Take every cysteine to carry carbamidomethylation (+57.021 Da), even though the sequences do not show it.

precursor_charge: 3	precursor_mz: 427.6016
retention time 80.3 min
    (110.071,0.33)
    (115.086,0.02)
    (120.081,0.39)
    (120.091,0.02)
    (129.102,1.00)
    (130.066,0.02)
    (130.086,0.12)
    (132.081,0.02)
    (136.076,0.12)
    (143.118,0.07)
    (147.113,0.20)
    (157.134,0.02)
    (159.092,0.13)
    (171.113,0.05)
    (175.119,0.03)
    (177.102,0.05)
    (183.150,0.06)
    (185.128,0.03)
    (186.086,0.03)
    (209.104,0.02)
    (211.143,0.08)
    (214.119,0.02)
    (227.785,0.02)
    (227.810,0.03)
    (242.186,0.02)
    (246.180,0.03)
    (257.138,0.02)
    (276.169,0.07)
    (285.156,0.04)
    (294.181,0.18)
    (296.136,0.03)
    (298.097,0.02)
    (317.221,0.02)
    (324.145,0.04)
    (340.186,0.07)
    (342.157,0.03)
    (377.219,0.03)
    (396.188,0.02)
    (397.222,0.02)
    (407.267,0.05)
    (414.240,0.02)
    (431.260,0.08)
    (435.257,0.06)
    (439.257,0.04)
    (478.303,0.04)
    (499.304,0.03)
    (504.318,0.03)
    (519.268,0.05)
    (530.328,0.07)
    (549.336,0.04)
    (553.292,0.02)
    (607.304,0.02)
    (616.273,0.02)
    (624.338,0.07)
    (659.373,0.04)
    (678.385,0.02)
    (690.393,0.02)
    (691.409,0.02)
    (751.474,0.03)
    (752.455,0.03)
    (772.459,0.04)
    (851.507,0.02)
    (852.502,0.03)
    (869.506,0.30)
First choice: LGLKPLEVNAVK
Match probability: 0.99
Modifications: none | Elemental formula: C59H105N15O16 | Calculated mass: 1279.7864 Da | Mass error: -2.7 ppm | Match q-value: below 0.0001 | Order not shown by the fragments: L1-G2
Ion assignments:
    (110.071,0.33) (?)
    (115.086,0.02) (?)
    (120.081,0.39) (?)
    (120.091,0.02) (?)
    (129.102,1.00) (y1-H2O)
    (130.066,0.02) (?)
    (130.086,0.12) (y1-NH3)
    (132.081,0.02) (?)
    (136.076,0.12) (?)
    (143.118,0.07) (a2)
    (147.113,0.20) (y1)
    (157.134,0.02) (?)
    (159.092,0.13) (?)
    (171.113,0.05) (b2)
    (175.119,0.03) (?)
    (177.102,0.05) (?)
    (183.150,0.06) (?)
    (185.128,0.03) (?)
    (186.086,0.03) (?)
    (209.104,0.02) (?)
    (211.143,0.08) (?)
    (214.119,0.02) (?)
    (227.785,0.02) (?)
    (227.810,0.03) (?)
    (242.186,0.02) (?)
    (246.180,0.03) (y2)
    (257.138,0.02) (?)
    (276.169,0.07) (?)
    (285.156,0.04) (internal-VNA)
    (294.181,0.18) (?)
    (296.136,0.03) (?)
    (298.097,0.02) (?)
    (317.221,0.02) (y3)
    (324.145,0.04) (?)
    (340.186,0.07) (internal-PLE)
    (342.157,0.03) (?)
    (377.219,0.03) (?)
    (396.188,0.02) (?)
    (397.222,0.02) (?)
    (407.267,0.05) (?)
    (414.240,0.02) (y4-NH3)
    (431.260,0.08) (y4)
    (435.257,0.06) (y8(2+))
    (439.257,0.04) (internal-PLEV)
    (478.303,0.04) (?)
    (499.304,0.03) (y9(2+))
    (504.318,0.03) (?)
    (519.268,0.05) (?)
    (530.328,0.07) (y5)
    (549.336,0.04) (?)
    (553.292,0.02) (?)
    (607.304,0.02) (?)
    (616.273,0.02) (?)
    (624.338,0.07) (internal-PLEVNA)
    (659.373,0.04) (y6)
    (678.385,0.02) (?)
    (690.393,0.02) (?)
    (691.409,0.02) (?)
    (751.474,0.03) (b7)
    (752.455,0.03) (?)
    (772.459,0.04) (y7)
    (851.507,0.02) (y8-H2O)
    (852.502,0.03) (?)
    (869.506,0.30) (y8)
Probably mixed in: GFHCESSAHWPIFK (4+), giving 294.181 (y2), 342.157 (b3), 407.267 (y3), 504.318 (y4), 690.393 (y5)

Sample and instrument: Sample source (organism): Mus musculus. Peptides were produced with trypsin as the protease. Measured on Orbitrap Exploris 480 (HCD).